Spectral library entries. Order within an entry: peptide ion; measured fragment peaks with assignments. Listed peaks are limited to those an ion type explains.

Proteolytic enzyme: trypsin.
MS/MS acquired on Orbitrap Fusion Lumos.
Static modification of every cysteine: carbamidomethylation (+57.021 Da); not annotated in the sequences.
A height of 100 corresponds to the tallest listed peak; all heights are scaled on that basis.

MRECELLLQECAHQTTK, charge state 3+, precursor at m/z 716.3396
#1 101.071;6.88 Q immonium
#2 110.071;7.07 H immonium
#3 129.102;7.96 y1-H2O
#4 130.085;5.78 y1-NH3
#5 133.042;3.60 C(cam) immonium
#6 147.112;9.55 y1
#7 242.148;4.72 int. LQ
#8 248.158;5.15 y2
#9 266.123;4.58 int. HQ
#10 353.636;9.03 b5++
#11 423.197;4.16 y7++
#12 459.257;4.78 y4-H2O
#13 460.237;4.85 y4-NH3
#14 466.716;6.48 b7++
#15 477.267;6.91 y4
#16 497.191;3.24 int. CAHQ
#17 523.261;3.11 b8++
#18 542.744;3.92 y9-H2O++
#19 596.318;3.73 y5-H2O
#20 614.324;14.89 y5
#21 678.266;3.45 a5
#22 685.361;11.33 y6
#23 706.264;48.54 b5
#24 791.350;9.88 a6
#25 819.347;87.50 b6
#26 828.365;3.01 y7-NH3
#27 845.390;25.54 y7
#28 904.436;25.29 a7
#29 932.429;100.00 b7
#30 956.424;6.61 y8-H2O
#31 957.414;4.70 y8-NH3
#32 974.433;34.25 y8
#33 1017.520;15.36 a8
#34 1045.512;39.16 b8
#35 1084.484;3.73 y9-H2O
#36 1085.468;37.18 y9-NH3
#37 1102.494;23.83 y9
#38 1173.579;7.43 b9
#39 1215.568;15.16 y10
#40 1302.614;3.18 b10
#41 1798.802;7.57 b14
Match confidence: 0.99

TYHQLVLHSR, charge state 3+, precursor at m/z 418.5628
#1 101.071;4.97 Q immonium
#2 110.071;52.19 H immonium
#3 112.087;7.84 R-NH3 immonium
#4 136.076;11.36 Y immonium
#5 158.092;30.78 y1-NH3
#6 175.119;100.00 y1
#7 200.108;13.50 y3++
#8 214.154;3.48 int. QL-CO
#9 237.123;35.66 a2
#10 242.149;2.80 int. QL
#11 251.150;8.61 int. LH
#12 256.650;6.02 y4++
#13 262.150;18.70 y2
#14 266.125;15.26 int. HQ
#15 301.130;5.45 int. YH
#16 379.209;5.58 int. HQL
#17 384.169;5.99 b3-H2O
#18 399.210;40.74 y3
#19 402.175;12.45 b3
#20 478.272;7.38 int. HQLV
#21 495.282;7.86 y8++
#22 512.292;37.05 y4
#23 530.230;10.34 b4
#24 611.361;16.95 y5
#25 615.323;11.14 a5
#26 643.317;5.49 b5
#27 724.447;19.26 y6
#28 742.395;2.69 b6
#29 852.501;19.22 y7
#30 989.560;14.75 y8
Match confidence: 0.99